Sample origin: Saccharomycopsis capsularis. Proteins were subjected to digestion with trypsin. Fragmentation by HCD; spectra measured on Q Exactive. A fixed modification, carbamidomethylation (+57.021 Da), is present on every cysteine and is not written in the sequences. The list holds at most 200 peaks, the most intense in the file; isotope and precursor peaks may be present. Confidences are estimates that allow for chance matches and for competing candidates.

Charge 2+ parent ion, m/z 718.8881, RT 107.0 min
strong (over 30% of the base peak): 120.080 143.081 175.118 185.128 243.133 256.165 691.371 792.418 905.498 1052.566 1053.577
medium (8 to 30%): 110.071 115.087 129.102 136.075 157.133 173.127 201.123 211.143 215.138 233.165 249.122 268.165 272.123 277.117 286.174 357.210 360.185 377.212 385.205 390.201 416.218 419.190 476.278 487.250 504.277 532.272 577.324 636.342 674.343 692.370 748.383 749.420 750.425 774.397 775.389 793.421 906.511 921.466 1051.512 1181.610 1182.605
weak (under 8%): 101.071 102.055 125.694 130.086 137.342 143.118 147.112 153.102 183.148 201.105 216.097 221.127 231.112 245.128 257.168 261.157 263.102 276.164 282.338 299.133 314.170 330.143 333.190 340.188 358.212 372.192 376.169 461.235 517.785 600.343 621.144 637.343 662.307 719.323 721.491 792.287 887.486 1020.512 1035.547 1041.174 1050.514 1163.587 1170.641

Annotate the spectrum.
| m/z | ion |
|---|---|
| 175.118 | y1 |
| 276.164 | y2 |
| 377.212 | y3 |
| 476.278 | y4 |
| 577.324 | y5 |
| 691.371 | y6 |
| 792.418 | y7 |
| 905.498 | y8 |
| 1052.566 | y9 |
| 1181.610 | y10 |
| 143.081 | b2 |
| 256.165 | b3 |
| 385.205 | b4 |
| 532.272 | b5 |
| 360.185 | y3-NH3 |
| 674.343 | y6-NH3 |
| 774.397 | y7-H2O |
| 775.389 | y7-NH3 |
| 887.486 | y8-H2O |
| 1035.547 | y9-NH3 |
| 517.785 | y9-H2O++ |
| 1163.587 | y10-H2O |
| 115.087 | a2 |
| 357.210 | a4 |
| 504.277 | a5 |
| 157.133 | int. AL-CO |
| 173.127 | int. TV-CO |
| 185.128 | int. AL |
| 201.123 | int. TV |
| 215.138 | int. LT |
| 216.097 | int. TN |
| 233.165 | int. FL-CO |
| 243.133 | int. LE |
| 249.122 | int. EF-CO |
| 261.157 | int. FL |
| 277.117 | int. EF |
| 314.170 | int. ALE |
| 372.192 | int. LEF-H2O |
| 390.201 | int. LEF |
| 461.235 | int. ALEF |
| 102.055 | Imm-E |
| 120.080 | Imm-F |
| 257.168 | b3 13C |
| 358.212 | a4 13C |
| 692.370 | y6 13C |
| 793.421 | y7 13C |
| 1053.577 | y9 13C |
| 1182.605 | y10 13C |

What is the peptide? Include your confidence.
AALEFLTNTVTTR
Certainty: very strong

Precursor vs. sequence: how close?
The theoretical m/z is 718.8908, which gives an error of -3.8 ppm.

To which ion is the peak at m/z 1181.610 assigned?
m/z 1181.610 is labelled y10, which refers to the last 10 residues (EFLTNTVTTR), charge 1+.

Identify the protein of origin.
Trans-hexaprenyltranstransferase (DASC09_038330, A0AAV5QQS8, Saccharomycopsis crataegensis), residues 473 to 485.

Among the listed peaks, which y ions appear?
y1, y2, y3, y4, y5, y6, y7, y8, y9 and y10.